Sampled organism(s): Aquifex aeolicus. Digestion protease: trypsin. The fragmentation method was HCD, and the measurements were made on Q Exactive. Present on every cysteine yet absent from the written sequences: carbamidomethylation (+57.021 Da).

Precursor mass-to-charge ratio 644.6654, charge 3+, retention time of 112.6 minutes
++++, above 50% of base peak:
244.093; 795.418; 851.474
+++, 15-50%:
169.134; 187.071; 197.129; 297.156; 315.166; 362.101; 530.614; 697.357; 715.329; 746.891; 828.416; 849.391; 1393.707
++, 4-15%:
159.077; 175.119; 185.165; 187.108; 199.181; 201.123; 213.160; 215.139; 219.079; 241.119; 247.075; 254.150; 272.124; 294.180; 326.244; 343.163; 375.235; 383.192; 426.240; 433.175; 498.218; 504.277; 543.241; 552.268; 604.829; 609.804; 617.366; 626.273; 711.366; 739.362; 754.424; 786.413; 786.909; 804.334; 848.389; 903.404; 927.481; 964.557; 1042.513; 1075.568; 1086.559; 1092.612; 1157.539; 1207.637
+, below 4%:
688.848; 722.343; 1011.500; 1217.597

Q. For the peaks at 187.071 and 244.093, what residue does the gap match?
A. The gap amounts to 57.022; the matching residue is glycine (G) at residue mass 57.021.

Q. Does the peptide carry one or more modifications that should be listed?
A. No reportable modification.

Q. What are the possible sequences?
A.
1. GEGVPVGEDQLPHIELSR | confident

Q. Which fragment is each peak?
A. 175.119: y1, 375.235: y3, 504.277: y4, 617.366: y5, 754.424: y6, 851.474: y7, 426.240: y7 2+, 964.557: y8, 1092.612: y9, 1207.637: y10, 1393.707: y12, 697.357: y12 2+, 746.891: y13 2+, 795.418: y14 2+, 187.071: b2, 244.093: b3, 343.163: b4, 688.848: y12-NH3 2+, 786.413: y14-H2O 2+, 786.909: y14-NH3 2+, 159.077: a2, 315.166: a4, 169.134: internal VP-CO, 197.129: internal VP, 201.123: internal LS, 254.150: internal GVP, 383.192: internal EGVP, 498.218: internal PVGED, 626.273: internal PVGEDQ

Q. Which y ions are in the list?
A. y1, y3, y4, y5, y6, y7, y8, y9, y10, y12, y13 and y14.